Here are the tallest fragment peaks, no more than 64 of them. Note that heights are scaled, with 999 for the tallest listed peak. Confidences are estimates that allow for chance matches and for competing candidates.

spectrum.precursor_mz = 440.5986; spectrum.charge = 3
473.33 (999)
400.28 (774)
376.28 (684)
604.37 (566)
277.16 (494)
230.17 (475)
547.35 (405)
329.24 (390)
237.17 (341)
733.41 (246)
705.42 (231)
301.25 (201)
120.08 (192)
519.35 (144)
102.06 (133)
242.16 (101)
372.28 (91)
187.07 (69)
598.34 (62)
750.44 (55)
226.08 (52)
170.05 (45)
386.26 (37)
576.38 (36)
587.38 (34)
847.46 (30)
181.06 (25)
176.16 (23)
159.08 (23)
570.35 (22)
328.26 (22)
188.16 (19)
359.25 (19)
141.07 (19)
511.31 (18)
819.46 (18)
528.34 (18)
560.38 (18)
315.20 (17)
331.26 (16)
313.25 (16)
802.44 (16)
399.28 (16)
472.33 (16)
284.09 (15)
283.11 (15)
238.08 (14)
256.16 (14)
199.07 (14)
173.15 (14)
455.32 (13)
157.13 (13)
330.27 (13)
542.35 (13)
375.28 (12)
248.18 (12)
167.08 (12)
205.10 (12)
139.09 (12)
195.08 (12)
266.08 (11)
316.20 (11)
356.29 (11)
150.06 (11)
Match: (+229.16)-VAFGENPK(+229.16), probability 99%
PTMs: a TMT 6/10/11-plex tag on the N-terminus and a TMT 6/10/11-plex tag on K8 | Formula: C55[13C]8H100N12[15N]2O16 | Calculated monoisotopic mass: 1318.7651 Da | Error: +6.7 ppm | Intensity explained: 82% | Measured neutral mass: 1318.774 Da
Explained peaks: y2 = 473.33 | b2 = 400.28 | y1 = 376.28 | b4 = 604.37 | cleaved tag = 230.17 | b3 = 547.35 | b1 = 329.24 | y2++ = 237.17 | b5 = 733.41 | a5 = 705.42 | a1 = 301.25 | Imm-F = 120.08 | a3 = 519.35 | Imm-E = 102.06 | a2 = 372.28 | internal GE = 187.07 | a4 = 576.38 | y3 = 587.38 | b6 = 847.46 | internal GE-CO = 159.08 | y3-NH3 = 570.35 | y1-NH3 = 359.25 | a6 = 819.46 | y2-H2O = 455.32 | internal FG = 205.10

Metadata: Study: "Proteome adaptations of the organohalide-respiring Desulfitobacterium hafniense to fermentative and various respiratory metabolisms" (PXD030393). Sample source (organism): Desulfitobacterium hafniense DCB-2. Experimental condition: strain: DCB-2; material: cells; extract: OFF-Gel peptide fraction; fraction: 07. Enzyme: trypsin. Spectra from Orbitrap Fusion Lumos, fragmentation method HCD.